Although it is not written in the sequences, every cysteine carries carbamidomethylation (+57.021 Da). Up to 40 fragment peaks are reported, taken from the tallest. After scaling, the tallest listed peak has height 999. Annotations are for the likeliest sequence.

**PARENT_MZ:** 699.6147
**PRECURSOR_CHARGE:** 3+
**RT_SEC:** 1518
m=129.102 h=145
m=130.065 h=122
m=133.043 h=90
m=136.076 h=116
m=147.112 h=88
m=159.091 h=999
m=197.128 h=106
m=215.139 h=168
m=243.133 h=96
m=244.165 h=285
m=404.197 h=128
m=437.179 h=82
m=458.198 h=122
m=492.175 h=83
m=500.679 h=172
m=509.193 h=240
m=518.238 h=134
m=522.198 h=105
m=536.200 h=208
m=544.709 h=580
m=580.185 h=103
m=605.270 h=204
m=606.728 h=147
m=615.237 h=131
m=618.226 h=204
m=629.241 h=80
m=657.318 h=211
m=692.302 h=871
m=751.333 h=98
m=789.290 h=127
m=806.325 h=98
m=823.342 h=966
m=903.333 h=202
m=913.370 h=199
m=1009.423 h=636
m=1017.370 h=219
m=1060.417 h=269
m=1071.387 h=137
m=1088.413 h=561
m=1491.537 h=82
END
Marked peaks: 147.112 y1 | 244.165 y2 | 404.197 y3 | 518.238 y4 | 605.270 y5 | 692.302 y6 | 823.342 y7 | 1009.423 y8 | 458.198 b4 | 618.226 b5 | 789.290 b7 | 903.333 b8 | 1017.370 b9 | 509.193 b9++ | 1088.413 b10 | 544.709 b10++ | 129.102 y1-H2O | 806.325 y7-NH3 | 500.679 b9-NH3++ | 1071.387 b10-NH3 | 536.200 b10-NH3++ | 629.241 b11-NH3++ | 1060.417 a10 | 133.043 immonium C(cam) | 159.091 immonium W
Candidate peptides:
1. DRGECGNNNAWMSSNCPK (prob. 99%)
Modifications: only the fixed ones | Chemical formula: C81H125N29O31S3 | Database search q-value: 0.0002 | Order not fixed by the main ion series: D1-E4, G6-N7

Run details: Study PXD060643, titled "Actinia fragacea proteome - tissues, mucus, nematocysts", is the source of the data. The analysed material came from Actinia fragacea. Sample details: material: nematocysts; extract: SDT buffer protein extract, trypsin digest. Proteins were proteolysed with trypsin. Instrument: Q Exactive HF.